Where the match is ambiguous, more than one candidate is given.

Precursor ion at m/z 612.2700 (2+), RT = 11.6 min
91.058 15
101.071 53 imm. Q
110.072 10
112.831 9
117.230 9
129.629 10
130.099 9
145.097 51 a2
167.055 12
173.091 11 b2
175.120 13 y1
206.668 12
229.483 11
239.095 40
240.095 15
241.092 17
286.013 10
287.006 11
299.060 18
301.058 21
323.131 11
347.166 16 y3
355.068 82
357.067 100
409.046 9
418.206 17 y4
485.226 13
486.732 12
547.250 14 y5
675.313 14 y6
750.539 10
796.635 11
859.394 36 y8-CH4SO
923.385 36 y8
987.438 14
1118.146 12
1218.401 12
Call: TAQTM(+15.99)QEAGDR
Match probability: 99%
Alternatives: none
Modifications: oxidation on M5 | Molecular formula: C46H78N16O21S | Monoisotopic mass: 1222.5248 Da | Mass error: +0.5 ppm | Matched intensity: 34% | Cleavages seen: 7 of 10 | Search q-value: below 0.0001 | Protein match: CARP (MEDL_64383, A0A8S3V3S3) | Taxon: Mytilus edulis | Measured neutral mass: 1222.525 Da | Residues the ladder does not order: T1-A2, T4-M5, G9-D10

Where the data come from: Sample from Mytilus edulis. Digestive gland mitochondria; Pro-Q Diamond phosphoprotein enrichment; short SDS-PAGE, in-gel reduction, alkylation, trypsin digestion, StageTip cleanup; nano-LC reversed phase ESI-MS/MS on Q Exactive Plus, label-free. The sample: material: digestive gland mitochondria; extract: phosphoprotein enrichment; treatment: normoxic control. The digesting enzyme was trypsin.